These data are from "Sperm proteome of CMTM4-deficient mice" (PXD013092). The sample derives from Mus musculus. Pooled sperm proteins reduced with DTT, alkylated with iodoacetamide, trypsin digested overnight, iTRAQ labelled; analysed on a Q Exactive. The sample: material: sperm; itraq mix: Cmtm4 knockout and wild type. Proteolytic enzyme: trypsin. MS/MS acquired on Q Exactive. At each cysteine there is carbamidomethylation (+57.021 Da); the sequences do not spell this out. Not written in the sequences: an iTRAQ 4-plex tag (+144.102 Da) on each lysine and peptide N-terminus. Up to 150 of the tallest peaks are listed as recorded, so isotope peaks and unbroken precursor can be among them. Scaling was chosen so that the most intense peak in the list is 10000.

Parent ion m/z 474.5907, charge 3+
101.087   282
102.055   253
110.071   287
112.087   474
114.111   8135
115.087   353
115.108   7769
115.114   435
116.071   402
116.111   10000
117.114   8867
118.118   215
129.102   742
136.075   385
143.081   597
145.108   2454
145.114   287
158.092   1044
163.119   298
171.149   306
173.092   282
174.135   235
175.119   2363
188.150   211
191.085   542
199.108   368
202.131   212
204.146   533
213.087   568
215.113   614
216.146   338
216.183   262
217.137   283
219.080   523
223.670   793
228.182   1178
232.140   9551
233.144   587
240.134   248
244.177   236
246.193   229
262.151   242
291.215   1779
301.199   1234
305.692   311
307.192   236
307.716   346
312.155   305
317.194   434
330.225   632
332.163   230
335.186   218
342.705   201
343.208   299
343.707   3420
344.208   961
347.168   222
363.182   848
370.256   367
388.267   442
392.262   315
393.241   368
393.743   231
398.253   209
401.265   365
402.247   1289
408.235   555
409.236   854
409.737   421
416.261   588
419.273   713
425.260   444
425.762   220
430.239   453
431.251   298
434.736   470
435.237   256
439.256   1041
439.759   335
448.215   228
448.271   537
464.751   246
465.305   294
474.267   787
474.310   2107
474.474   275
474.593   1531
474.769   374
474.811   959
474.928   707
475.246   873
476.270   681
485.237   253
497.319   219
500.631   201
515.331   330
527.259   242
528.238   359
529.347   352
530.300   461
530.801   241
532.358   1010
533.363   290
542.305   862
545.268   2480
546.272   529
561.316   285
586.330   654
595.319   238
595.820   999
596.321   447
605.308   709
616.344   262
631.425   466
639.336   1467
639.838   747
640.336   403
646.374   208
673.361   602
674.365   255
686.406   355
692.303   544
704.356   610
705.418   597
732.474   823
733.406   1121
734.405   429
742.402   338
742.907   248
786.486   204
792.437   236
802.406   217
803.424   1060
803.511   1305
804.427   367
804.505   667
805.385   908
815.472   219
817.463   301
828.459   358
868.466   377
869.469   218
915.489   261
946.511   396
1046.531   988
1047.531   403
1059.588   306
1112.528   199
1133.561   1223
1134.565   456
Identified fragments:
175.119	y1 +R
347.168	y3 +DG
448.215	y4 +T
545.268	y5 +P
817.463	y6 +K
409.236	y6++
946.511	y7 +E
1059.588	y8 +L
530.300	y8++
232.140	b1 +S
363.182	b2 +M
476.270	b3 +L
605.308	b4 +E
439.256	b5++ +K
595.820	b8++ +PTD
158.092	y1-NH3
215.113	y2-NH3
527.259	y5-H2O
528.238	y5-NH3
464.751	y7-H2O++
204.146	a1
335.186	a2
448.271	a3
474.593	p+++
497.319	int LEK-H2O
515.331	int LEK
586.330	int KPTD
646.374	int MLEK
102.055	immonium E
112.087	immonium R-NH3
145.108	intact tag
114.111	tag reporter
115.108	tag reporter
115.114	tag reporter
116.111	tag reporter
117.114	tag reporter
118.118	tag reporter isotope
233.144	b1 isotope
409.737	y6++ isotope
439.759	b5++ isotope
474.928	p+++ isotope
530.801	y8++ isotope
546.272	y5 isotope
596.321	b8++ isotope
Candidate sequences:
#1 SMLEKPTDGR, very high
Modifications: only the fixed ones | Monoisotopic mass: 1420.7588 Da | Error: -6.0 ppm | Intensity explained: 55% | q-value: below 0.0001 | Observed mass: 1420.750 Da | Residues whose order the peaks leave open: none